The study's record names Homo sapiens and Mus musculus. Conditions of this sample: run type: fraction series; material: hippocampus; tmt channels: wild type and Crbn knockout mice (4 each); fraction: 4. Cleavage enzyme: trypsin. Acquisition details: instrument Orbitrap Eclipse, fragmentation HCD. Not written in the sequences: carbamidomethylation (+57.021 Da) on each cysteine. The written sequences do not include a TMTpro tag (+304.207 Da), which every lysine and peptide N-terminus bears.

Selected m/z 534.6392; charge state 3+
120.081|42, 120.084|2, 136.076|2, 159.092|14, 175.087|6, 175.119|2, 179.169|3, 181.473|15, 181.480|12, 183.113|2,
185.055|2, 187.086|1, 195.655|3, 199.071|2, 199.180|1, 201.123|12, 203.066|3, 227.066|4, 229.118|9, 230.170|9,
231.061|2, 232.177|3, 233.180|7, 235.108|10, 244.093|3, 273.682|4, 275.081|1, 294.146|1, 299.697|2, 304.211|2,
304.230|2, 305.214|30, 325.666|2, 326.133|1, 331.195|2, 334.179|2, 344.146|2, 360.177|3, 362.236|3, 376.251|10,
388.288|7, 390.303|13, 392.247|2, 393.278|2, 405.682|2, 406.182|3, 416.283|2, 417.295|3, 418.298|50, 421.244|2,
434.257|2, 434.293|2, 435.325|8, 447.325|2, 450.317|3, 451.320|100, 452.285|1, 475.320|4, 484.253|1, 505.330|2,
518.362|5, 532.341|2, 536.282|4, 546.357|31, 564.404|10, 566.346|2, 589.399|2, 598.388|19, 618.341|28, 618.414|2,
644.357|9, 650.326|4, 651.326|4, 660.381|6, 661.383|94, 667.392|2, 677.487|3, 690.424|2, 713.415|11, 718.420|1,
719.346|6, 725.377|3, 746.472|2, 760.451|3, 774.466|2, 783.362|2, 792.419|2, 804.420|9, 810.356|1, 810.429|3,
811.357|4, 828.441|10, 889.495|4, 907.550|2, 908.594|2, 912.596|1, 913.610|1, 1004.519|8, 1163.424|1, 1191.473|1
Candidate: LQDLDDFK, confident
Modifications: only the fixed ones
Molecular formula: C60[13C]14H118N12[15N]4O22
Error: +0.0 ppm
Bond coverage: 7 of 7
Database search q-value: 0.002
Organism: Mus musculus
Observed mass: 1600.896 Da
Order taken from the database: none
Assignments: 451.32 = y(1); 598.39 = y(2); 299.70 = y(2)^2+; 713.42 = y(3); 828.44 = y(4); 418.30 = b(1); 546.36 = b(2); 661.38 = b(3); 774.47 = b(4); 889.50 = b(5); 1004.52 = b(6); 434.29 = y(1)-NH3; 810.43 = y(4)-H2O; 644.36 = b(3)-NH3; 390.30 = a(1); 518.36 = a(2); 746.47 = a(4); 201.12 = int DL-CO; 203.07 = int DD-CO; 229.12 = int DL; 231.06 = int DD; 244.09 = int QD; 344.15 = int DLD; 120.08 = immonium F; 305.21 = intact tag